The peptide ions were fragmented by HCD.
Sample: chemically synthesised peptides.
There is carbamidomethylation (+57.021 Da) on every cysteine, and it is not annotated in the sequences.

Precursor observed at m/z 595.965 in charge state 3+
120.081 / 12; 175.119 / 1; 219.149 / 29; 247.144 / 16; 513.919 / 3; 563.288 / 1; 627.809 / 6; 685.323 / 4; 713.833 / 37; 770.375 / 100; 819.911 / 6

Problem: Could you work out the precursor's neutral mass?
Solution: By the relation M = (m/z − 1.00728) × 3, M is 1784.873 Da.

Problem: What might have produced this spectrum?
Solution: FVIGDEEFERFLER
Probability correct: 99%

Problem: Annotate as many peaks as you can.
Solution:
120.081 immonium F
175.119 y1
219.149 a2
247.144 b2
513.919 y12^3
563.288 y8^2
627.809 y9^2
685.323 b11^2
713.833 y11^2
770.375 y12^2
819.911 y13^2